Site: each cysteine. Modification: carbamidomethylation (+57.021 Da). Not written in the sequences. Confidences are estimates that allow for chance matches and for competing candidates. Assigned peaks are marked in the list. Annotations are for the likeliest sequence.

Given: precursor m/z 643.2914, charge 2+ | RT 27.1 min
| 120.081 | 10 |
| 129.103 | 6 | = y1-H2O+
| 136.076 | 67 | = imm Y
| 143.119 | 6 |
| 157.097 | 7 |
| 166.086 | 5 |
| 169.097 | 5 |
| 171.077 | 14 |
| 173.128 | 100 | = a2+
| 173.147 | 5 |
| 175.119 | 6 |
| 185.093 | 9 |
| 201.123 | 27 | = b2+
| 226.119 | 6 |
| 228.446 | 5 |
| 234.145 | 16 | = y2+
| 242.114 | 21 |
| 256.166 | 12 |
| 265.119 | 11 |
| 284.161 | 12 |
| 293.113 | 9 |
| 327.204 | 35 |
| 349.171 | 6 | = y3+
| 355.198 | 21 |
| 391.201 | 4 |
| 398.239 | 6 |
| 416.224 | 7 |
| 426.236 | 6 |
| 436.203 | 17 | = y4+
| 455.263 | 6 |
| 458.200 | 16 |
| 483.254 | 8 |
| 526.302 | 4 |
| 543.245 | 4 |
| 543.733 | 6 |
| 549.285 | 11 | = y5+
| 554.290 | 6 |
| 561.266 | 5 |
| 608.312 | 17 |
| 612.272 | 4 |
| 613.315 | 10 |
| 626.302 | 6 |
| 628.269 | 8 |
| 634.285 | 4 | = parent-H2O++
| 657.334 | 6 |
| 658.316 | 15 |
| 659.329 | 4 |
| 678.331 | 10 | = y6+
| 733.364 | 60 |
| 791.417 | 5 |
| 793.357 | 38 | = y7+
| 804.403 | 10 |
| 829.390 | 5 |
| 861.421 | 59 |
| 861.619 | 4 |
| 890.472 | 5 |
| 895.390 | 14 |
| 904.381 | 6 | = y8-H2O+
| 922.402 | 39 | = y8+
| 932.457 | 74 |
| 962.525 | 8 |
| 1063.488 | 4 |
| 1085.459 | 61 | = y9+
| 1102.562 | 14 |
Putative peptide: SLYEDELSDSK
Reliability: confident
Mods: none | Chemical formula: C54H84N12O24 | Theoretical neutral mass: 1284.5721 Da | Explained intensity: 40% | Bond coverage: 8 of 10 | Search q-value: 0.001 | Species: Rattus norvegicus | Precursor neutral mass: 1284.568 Da | Cleavage: one end was not made by the enzyme | Order not shown by the fragments: S1-L2, S10-K11

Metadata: Sample: Rattus norvegicus. Digest: trypsin. MS2 spectra: HCD, acquired on Orbitrap Fusion.